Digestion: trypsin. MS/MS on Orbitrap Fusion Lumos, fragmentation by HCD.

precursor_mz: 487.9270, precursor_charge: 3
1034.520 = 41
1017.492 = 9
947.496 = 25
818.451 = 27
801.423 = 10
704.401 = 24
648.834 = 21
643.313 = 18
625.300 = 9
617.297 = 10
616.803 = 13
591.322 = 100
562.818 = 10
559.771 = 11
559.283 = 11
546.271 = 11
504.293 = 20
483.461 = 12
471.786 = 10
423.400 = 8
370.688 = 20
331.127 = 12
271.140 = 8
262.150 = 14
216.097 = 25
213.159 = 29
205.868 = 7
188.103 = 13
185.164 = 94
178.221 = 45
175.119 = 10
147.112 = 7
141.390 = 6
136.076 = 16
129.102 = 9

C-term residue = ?
Arginine [R].

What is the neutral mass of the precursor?
Neutral mass = 3 × (m/z − 1.00728) = 1460.759 Da.

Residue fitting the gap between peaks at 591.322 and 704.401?
The gap is 113.079, which matches leucine or isoleucine (L/I), residue mass 113.084.

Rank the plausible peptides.
LVNTSENLSK(gg)SR
Probability correct: 0.99
Not ruled out: none close

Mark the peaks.
175.119	y1 +R
262.150	y2 +S
504.293	y3 +K(gg)
591.322	y4 +S
704.401	y5 +L
818.451	y6 +N
947.496	y7 +E
1034.520	y8 +S
625.300	y10++ +NT
213.159	b2 +LV
801.423	y6-NH3
1017.492	y8-NH3
559.283	y9-H2O++
559.771	y9-NH3++
616.803	y10-NH3++
185.164	a2
188.103	NT-CO internal
216.097	NT internal
331.127	SEN internal

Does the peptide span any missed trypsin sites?
Missed cleavages: none.

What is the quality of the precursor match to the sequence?
The expected m/z is 487.9267, making the error +0.6 ppm.

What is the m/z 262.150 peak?
m/z 262.150 corresponds to y2, i.e. the last 2 residues (SR), charge 1+.